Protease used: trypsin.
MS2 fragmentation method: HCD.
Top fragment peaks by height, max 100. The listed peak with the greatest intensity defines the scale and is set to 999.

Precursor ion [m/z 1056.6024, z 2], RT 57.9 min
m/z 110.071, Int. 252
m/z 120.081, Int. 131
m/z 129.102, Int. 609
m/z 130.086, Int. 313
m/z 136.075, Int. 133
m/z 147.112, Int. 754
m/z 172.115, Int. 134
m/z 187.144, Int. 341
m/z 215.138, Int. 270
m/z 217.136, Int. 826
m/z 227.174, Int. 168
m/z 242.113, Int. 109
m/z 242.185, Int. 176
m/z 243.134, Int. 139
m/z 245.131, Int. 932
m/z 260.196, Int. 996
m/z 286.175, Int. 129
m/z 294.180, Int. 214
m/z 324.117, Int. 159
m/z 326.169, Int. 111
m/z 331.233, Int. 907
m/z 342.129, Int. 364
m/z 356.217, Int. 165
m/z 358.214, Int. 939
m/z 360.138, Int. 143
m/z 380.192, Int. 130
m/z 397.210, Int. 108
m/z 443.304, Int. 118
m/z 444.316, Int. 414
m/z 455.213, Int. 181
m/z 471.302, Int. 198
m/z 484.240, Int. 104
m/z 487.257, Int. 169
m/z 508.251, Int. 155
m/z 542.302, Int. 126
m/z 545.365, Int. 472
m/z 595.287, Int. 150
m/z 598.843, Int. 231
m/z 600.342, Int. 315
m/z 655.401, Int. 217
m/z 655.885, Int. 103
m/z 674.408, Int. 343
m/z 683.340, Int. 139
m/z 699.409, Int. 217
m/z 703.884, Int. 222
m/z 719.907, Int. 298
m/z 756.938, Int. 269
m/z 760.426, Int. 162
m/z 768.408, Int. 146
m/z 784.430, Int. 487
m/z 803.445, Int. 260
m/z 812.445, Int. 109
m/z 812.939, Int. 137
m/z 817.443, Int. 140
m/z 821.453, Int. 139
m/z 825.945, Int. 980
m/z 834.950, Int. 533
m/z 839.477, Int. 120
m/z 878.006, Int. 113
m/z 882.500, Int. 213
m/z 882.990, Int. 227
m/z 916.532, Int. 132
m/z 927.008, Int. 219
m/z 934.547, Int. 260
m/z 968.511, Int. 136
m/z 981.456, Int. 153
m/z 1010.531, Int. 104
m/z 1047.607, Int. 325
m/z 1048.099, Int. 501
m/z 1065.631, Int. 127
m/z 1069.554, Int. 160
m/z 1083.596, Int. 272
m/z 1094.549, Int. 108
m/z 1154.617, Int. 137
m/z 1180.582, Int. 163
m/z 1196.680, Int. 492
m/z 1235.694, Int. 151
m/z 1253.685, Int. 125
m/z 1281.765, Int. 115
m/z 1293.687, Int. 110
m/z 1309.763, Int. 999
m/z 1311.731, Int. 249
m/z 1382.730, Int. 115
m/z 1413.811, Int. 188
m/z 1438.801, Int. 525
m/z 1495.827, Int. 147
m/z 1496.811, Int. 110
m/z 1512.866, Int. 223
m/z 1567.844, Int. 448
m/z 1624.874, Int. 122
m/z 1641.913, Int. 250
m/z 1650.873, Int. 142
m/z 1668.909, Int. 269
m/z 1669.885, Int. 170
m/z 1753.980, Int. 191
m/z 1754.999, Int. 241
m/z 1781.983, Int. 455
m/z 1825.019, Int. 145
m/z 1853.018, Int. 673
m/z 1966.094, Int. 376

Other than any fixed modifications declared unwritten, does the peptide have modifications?
None.

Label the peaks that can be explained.
147.11: y1, 260.20: y2, 331.23: y3, 444.32: y4, 545.37: y5, 674.41: y6, 803.45: y7, 916.53: y8, 1413.81: y12, 1512.87: y13, 756.94: y13++, 1641.91: y14, 821.45: y14++, 1755.00: y15, 878.01: y15++, 934.55: y16++, 245.13: b2, 358.21: b3, 471.30: b4, 600.34: b5, 699.41: b6, 1083.60: b9, 542.30: b9++, 1196.68: b10, 598.84: b10++, 1309.76: b11, 1438.80: b12, 719.91: b12++, 1567.84: b13, 784.43: b13++, 1668.91: b14, 834.95: b14++, 1781.98: b15, 1853.02: b16, 927.01: b16++, 1966.09: b17, 129.10: y1-H2O, 130.09: y1-NH3, 242.19: y2-H2O, 1624.87: y14-NH3, 812.45: y14-H2O++, 812.94: y14-NH3++, 1650.87: b14-H2O, 825.95: b14-H2O++, 882.99: b15-NH3++, 217.14: a2, 443.30: a4, 1281.77: a11, 1753.98: a15, 1825.02: a16, 1047.61: p-H2O++, 1048.10: p-NH3++, 187.14: TL-CO internal, 215.14: TL internal, 227.17: IL internal, 243.13: LE internal, 286.18: TLA internal, 342.13: EET-H2O internal, 356.22: LLE internal, 360.14: EET internal

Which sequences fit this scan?
MILLEVNNRIIEETLALK
Assignment confidence: near certain, 99%

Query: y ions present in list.
y1, y2, y3, y4, y5, y6, y7, y8, y12, y13, y14, y15 and y16.